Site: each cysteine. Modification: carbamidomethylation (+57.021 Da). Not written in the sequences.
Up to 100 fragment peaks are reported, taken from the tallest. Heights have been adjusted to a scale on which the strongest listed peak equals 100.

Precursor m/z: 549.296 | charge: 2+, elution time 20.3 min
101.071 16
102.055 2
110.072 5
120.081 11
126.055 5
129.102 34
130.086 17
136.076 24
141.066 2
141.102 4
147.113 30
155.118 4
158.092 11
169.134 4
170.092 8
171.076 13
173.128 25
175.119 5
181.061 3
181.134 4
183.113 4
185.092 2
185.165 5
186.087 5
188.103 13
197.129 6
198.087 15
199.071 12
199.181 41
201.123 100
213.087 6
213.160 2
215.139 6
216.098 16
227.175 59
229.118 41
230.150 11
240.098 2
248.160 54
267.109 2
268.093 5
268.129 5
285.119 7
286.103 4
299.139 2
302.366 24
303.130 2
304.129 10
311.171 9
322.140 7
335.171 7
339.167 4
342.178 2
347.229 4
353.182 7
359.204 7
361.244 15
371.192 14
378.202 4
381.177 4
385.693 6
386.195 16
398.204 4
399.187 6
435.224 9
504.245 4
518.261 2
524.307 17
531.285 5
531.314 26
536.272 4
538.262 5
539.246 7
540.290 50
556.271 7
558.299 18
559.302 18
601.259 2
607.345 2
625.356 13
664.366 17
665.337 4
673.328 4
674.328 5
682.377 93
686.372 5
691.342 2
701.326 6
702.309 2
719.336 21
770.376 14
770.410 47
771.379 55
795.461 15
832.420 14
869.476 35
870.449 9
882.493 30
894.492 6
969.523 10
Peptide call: QSSLGTYITK
Confidence in the match: 0.99
Theoretical neutral mass: 1096.5764 Da | Explained intensity: 43% | Bond coverage: 9 of 9 | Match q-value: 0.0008 | Neutral mass: 1096.577 Da
Fragment annotation:
y1	147.113
y2	248.160
y3	361.244
y4	524.307
y5	625.356
y6	682.377
y7	795.461
y8	882.493
y9	969.523
b2	216.098
b3	303.130
y1-H2O	129.102
y1-NH3	130.086
y2-H2O	230.150
y5-H2O	607.345
y6-H2O	664.366
b2-H2O	198.087
b2-NH3	199.071
b3-H2O	285.119
b3-NH3	286.103
b4-H2O	398.204
b4-NH3	399.187
b6-H2O	556.271
b7-H2O	719.336
b8-H2O	832.420
a1	101.071
a2	188.103
parent-H2O(2+)	540.290
int. GTY-H2O	304.129
int. GTY	322.140
int. TYI	378.202
int. LGTY	435.224
imm. Y	136.076

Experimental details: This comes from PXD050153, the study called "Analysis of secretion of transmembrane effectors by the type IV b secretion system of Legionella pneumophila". This one is from Legionella pneumophila. The protease here was trypsin. The fragmentation method was HCD, and the measurements were made on Q Exactive.